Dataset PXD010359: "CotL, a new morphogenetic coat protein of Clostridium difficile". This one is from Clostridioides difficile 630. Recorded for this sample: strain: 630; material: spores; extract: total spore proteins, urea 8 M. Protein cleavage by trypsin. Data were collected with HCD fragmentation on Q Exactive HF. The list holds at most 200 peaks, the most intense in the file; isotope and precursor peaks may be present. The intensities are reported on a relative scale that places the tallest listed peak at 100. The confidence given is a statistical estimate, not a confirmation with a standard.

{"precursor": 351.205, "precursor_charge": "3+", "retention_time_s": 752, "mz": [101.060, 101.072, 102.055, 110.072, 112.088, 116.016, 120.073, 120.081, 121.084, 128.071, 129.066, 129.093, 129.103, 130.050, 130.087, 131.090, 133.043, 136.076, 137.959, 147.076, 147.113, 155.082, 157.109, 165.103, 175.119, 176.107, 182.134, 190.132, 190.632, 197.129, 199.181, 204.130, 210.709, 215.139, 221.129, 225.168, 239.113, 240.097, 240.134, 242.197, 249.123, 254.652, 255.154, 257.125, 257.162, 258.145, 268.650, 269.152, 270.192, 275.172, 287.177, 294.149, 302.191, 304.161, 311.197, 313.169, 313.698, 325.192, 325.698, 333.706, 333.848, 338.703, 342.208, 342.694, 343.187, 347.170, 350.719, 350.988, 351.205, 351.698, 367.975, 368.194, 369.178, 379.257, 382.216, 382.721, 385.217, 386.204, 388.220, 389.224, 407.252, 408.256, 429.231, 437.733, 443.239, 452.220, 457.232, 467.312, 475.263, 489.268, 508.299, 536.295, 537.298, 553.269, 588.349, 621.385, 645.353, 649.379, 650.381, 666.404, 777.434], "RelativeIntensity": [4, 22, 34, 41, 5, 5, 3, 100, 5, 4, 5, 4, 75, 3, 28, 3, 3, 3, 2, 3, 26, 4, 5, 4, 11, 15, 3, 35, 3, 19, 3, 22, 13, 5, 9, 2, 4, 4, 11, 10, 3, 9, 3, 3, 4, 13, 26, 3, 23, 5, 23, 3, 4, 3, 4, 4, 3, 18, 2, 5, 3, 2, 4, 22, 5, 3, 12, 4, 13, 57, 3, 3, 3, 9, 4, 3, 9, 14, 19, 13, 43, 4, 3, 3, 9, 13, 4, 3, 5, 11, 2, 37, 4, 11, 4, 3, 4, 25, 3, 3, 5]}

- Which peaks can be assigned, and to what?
  y1 = 147.11; y2 = 275.17; y5 = 645.35; b2 = 270.19; b3 = 407.25; b3++ = 204.13; b4 = 536.30; b4++ = 268.65; b5 = 649.38; b5++ = 325.19; b6 = 777.43; y1-H2O = 129.10; y1-NH3 = 130.09; y2-H2O = 257.16; y2-NH3 = 258.15; y3-H2O = 385.22; y3-NH3 = 386.20; a2 = 242.20; a3 = 379.26; a4 = 508.30; a5 = 621.39; prec+++ = 351.21; imm Q = 101.07; imm E = 102.06; imm H = 110.07; imm R-NH3 = 112.09; y1-NH3 13C = 131.09; b4++ 13C = 269.15; b3 13C = 408.26; b4 13C = 537.30; b5 13C = 650.38

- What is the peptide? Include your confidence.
  1. RLHELQQK - 0.99

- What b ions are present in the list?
  b2, b3, b4, b5 and b6.

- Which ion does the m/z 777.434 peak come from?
  The ion observed at m/z 777.434 is b6. It represents the first 6 residues (RLHELQ), charge 1+.

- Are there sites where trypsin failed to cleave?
  1: after R1.

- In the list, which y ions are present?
  y1, y2 and y5.